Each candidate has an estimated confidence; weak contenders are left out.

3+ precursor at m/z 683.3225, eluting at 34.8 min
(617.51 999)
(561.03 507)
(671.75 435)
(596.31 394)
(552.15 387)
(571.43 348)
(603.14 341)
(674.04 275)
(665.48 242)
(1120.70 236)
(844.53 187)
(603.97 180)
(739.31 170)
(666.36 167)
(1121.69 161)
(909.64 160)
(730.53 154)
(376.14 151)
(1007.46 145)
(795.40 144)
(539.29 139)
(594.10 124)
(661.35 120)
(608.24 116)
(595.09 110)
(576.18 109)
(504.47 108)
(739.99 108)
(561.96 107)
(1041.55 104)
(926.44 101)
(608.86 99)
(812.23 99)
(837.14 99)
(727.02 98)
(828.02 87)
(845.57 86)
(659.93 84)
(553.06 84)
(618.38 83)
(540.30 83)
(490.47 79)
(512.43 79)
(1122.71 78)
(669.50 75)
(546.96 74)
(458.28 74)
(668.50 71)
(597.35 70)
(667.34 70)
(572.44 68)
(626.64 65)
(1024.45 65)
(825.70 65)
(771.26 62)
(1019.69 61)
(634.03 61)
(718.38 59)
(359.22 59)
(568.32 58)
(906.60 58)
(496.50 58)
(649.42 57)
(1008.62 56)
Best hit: MVKVISWYDNESGYSNR (99%)
Modifications: none
Formula: C90H134N24O29S
Share of listed intensity explained: 34%
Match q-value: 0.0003
Organism: Bacillus subtilis
Precursor neutral mass: 2046.946 Da
Termini: one end was not made by the enzyme
Residues whose order the peaks leave open: M1-V2, K3-V4, S6-W7, N10-S12, S15-R17
Interpreted peaks: 376.14 y3, 458.28 b4, 504.47 b8²⁺, 512.43 y9-H2O²⁺, 539.29 y4, 571.43 b5, 572.44 b5+i, 596.31 y5, 597.35 y5+i, 603.14 y10²⁺, 727.02 b12²⁺, 739.31 y12²⁺, 795.40 y7-NH3, 828.02 b14-H2O²⁺, 837.14 b14²⁺, 844.53 b7, 909.64 y15²⁺, 926.44 y8, 1007.46 b8, 1008.62 b8+i, 1024.45 y9-NH3, 1041.55 y9

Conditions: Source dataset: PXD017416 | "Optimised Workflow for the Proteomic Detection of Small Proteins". Species: Bacillus subtilis subsp. subtilis str. 168. Sample conditions: strain: 168 trp+; material: cells (intracellular proteins); extract: Arg-C digest; method: LTQ Orbitrap Elite, CID. Fragmentation = CID. Fragment m/z values are accurate only to about 0.5.